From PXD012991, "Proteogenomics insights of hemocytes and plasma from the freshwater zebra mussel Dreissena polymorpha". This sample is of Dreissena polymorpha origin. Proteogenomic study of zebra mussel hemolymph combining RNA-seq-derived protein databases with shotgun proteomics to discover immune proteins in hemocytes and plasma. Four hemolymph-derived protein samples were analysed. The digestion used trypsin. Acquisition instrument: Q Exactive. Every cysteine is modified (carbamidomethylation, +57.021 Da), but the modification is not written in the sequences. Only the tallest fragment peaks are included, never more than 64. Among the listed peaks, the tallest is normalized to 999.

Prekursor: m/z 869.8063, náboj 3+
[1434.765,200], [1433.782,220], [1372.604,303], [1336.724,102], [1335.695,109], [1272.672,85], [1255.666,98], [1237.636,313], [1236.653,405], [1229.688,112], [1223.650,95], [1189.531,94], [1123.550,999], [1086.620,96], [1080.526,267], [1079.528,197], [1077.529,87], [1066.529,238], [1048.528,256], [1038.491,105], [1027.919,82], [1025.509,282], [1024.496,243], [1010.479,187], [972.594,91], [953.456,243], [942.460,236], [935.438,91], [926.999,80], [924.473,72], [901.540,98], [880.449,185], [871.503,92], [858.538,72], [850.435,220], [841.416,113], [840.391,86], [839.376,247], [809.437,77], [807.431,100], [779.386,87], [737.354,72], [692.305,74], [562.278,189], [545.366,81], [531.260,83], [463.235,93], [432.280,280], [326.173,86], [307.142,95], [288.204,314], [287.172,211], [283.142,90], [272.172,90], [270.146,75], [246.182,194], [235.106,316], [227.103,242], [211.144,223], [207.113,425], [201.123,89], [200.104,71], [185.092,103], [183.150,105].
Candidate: LAWVGHDSSIGIVDAANGQK(+43.01)LSVVK (prob. 90%)
Monoisotopic mass: 2606.3816 Da; Mass error: +5.9 ppm; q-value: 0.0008; From protein: Actin-related protein 2/3 complex subunit (DPMN_024500, A0A9D4RBN6); Organism: Dreissena polymorpha; Precursor neutral mass: 2606.397 Da
Ions assigned:
ion	m/z
y2	246.182
y4	432.280
y5	545.366
y8	901.540
y10	1086.620
y12	1272.672
y17 2+	871.503
b7	779.386
b9	953.456
b10	1066.529
b11	1123.550
b11 2+	562.278
b12	1236.653
b13	1335.695
y12-NH3	1255.666
b9-H2O	935.438
b10-H2O	1048.528